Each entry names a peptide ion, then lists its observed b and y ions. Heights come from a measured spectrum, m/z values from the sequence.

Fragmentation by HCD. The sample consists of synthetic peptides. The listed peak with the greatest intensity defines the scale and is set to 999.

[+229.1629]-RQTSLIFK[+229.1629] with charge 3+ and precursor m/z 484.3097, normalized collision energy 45
193.639:120 b1²⁺
257.669:50 b2²⁺
308.192:70 b3²⁺
351.708:350 b4²⁺
376.276:729 y1
386.271:240 b1
408.250:150 b5²⁺
464.793:50 b6²⁺
469.300:100 y6²⁺
514.330:20 b2
523.344:999 y2
615.378:50 b3
636.428:230 y3
702.410:230 b4
749.512:50 y4
815.494:200 b5
836.544:20 y5
928.578:50 b6
1065.651:10 y7
1075.646:10 b7

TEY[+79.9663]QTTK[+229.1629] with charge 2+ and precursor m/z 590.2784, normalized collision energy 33
231.098:669 b2
376.276:629 y1
474.127:350 b3
477.323:699 y2
578.371:999 y3
602.186:130 b4
706.430:290 y4
949.459:300 y5

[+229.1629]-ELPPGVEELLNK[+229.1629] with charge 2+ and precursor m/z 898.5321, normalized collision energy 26
359.213:240 b1
376.276:80 y1
472.297:999 b2
490.319:80 y2
569.350:120 b3
603.403:60 y3
662.887:709 y10²⁺
716.487:70 y4
719.429:120 y11²⁺
822.492:50 b6
845.529:30 y5
951.535:20 b7
974.572:60 y6
1080.578:20 b8
1130.662:50 y8
1193.661:40 b9
1227.715:130 y9
1306.746:80 b10
1324.767:889 y10
1420.788:20 b11
1437.851:110 y11

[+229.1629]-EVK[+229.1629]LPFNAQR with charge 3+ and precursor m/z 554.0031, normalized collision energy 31
175.119:460 y1
303.178:30 y2
359.213:130 b1
366.693:20 y6²⁺
374.215:40 y3
408.273:370 b3²⁺
458.281:90 b2
464.815:999 b4²⁺
488.258:50 y4
586.876:440 b6²⁺
601.864:170 y8²⁺
635.326:50 y5
643.897:729 b7²⁺
651.398:370 y9²⁺
679.416:599 b8²⁺
732.379:599 y6
743.445:799 b9²⁺
815.539:30 b3
845.463:150 y7
928.623:60 b4

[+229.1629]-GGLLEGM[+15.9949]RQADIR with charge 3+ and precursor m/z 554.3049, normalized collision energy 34
175.119:76 y1
288.203:999 y2
457.297:43 b3
481.745:22 y8²⁺
570.381:43 b4
602.326:22 y5
687.356:402 b11²⁺
687.862:282 y12²⁺
699.424:54 b5
756.445:11 b6

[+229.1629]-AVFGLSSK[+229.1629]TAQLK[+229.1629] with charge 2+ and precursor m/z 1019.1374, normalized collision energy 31
376.276:999 y1
400.276:333 b2
547.344:333 b3
869.037:333 y12²⁺
1320.825:333 y8

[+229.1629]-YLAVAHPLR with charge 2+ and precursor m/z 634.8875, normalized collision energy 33
175.119:999 y1
385.256:386 y3
393.234:500 b1
442.763:204 b6²⁺
506.318:386 b2
522.315:159 y4
547.832:91 b8²⁺
577.355:318 b3
593.352:136 y5
676.423:409 b4
692.420:182 y6
747.460:908 b5
763.457:409 y7
876.541:590 y8
884.519:386 b6
1094.656:227 b8

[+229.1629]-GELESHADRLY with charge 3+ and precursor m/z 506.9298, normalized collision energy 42
182.081:50 y1
287.192:120 b1
295.165:30 y2
387.698:80 y6²⁺
416.234:999 b2
431.214:10 y7²⁺
441.730:30 b6²⁺
451.266:230 y3
529.318:500 b3
534.762:20 b8²⁺
566.293:150 y4
637.330:609 y5
658.361:519 b4
745.393:190 b5
774.389:110 y6
861.421:90 y7
990.464:30 y8
1068.516:10 b8

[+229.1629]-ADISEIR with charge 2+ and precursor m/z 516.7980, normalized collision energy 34
175.119:539 y1
288.203:999 y2
301.207:90 b1
416.234:519 b2
417.246:70 y3
504.278:50 y4
529.318:210 b3
616.350:310 b4
617.362:470 y5
732.389:80 y6
745.393:769 b5
858.477:100 b6

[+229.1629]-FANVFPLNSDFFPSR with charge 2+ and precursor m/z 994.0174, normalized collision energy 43
175.119:300 y1
262.151:30 y2
359.204:260 y3
377.239:529 b1
448.276:390 b2
506.272:130 y4
562.319:999 b3
653.341:619 y5
661.387:470 b4
768.367:30 y6
808.456:280 b5
855.400:40 y7
969.442:30 y8
1179.579:80 y10
1326.648:30 y11
1334.694:20 b10

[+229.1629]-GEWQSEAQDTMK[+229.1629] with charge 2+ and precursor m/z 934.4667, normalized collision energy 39
287.192:250 b1
376.276:709 y1
416.234:999 b2
507.316:300 y2
602.314:440 b3
608.364:849 y3
723.391:280 y4
730.372:609 b4
817.404:310 b5
851.449:180 y5
922.487:300 y6
946.447:519 b6
1017.484:250 b7
1051.529:110 y7
1138.561:300 y8
1145.542:170 b8
1260.569:440 b9
1266.620:80 y9
1361.617:80 b10
1452.699:60 y10
1492.658:40 b11

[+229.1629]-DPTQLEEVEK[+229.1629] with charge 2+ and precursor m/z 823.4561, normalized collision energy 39
345.197:999 b1
376.276:340 y1
442.250:40 b2
505.318:180 y2
543.298:70 b3
604.387:120 y3
671.356:150 b4
733.429:90 y4
784.440:60 b5
862.472:80 y5
913.483:70 b6
975.556:60 y6
1042.525:90 b7
1103.615:20 y7
1141.594:30 b8
1204.662:20 y8
1270.636:20 b9
1301.715:100 y9

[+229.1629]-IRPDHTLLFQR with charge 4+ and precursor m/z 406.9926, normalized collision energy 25
175.119:120 y1
225.627:80 y3²⁺
250.181:20 b2²⁺
282.169:60 y4²⁺
283.503:80 b5³⁺
303.178:240 y2
317.185:190 b6³⁺
354.880:40 b7³⁺
356.221:400 b4²⁺
392.575:10 b8³⁺
424.751:480 b5²⁺
450.246:999 y3
457.764:20 y7²⁺
475.274:699 b6²⁺
531.817:729 b7²⁺
563.330:909 y4
588.359:170 b8²⁺
661.893:10 b9²⁺
676.414:100 y5
711.435:30 b4